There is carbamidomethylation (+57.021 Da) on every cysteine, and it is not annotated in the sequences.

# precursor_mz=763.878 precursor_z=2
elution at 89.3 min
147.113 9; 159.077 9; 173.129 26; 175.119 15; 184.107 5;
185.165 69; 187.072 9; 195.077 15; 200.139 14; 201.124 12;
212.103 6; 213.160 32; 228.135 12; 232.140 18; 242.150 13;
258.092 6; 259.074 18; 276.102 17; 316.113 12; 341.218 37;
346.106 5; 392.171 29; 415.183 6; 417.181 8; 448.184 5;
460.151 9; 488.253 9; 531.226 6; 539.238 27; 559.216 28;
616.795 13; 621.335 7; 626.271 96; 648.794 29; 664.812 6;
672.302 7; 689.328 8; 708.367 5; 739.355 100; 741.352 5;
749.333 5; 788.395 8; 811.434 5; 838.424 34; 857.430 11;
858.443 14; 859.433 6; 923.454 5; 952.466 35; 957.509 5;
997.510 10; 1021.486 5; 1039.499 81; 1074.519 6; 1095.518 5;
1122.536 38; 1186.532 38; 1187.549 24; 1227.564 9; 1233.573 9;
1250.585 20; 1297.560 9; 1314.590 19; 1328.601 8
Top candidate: VIQM[+15.9949]SNVLSFCGR
Assignment confidence: very high, 99%
PTMs: oxidation on M4 | Theoretical neutral mass: 1525.7381 Da | Backbone bonds with an ion: 11 of 12 | Protein's organism: Rattus norvegicus | Measured neutral mass: 1525.741 Da | Order taken from the database: V1-I2
Peaks accounted for: 173.129 is LS-CO internal | 175.119 is y1+ | 185.165 is a2+ | 201.124 is LS internal | 213.160 is b2+ | 232.140 is y2+ | 242.150 is IQ internal | 276.102 is QM[+15.9949] internal | 341.218 is b3+ | 392.171 is y3+ | 448.184 is M[+15.9949]SNV internal | 488.253 is b4+ | 539.238 is y4+ | 626.271 is y5+ | 648.794 is y11-H2O++ | 672.302 is b6-NH3+ | 689.328 is b6+ | 739.355 is y6+ | 788.395 is b7+ | 838.424 is y7+ | 952.466 is y8+ | 1021.486 is y9-H2O+ | 1039.499 is y9+ | 1122.536 is y10-CH4SO+ | 1186.532 is y10+ | 1297.560 is y11-NH3+ | 1314.590 is y11+

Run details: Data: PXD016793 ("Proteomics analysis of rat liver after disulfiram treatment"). The sample derives from Rattus norvegicus. Conditions of this sample: strain: Sprague-Dawley; material: liver; treatment: none (standard diet alone); dose: 0 mg/kg body weight; medium: standard diet; time: 12 weeks. Digestion enzyme: trypsin. MS instrument: Q Exactive | fragmentation: HCD.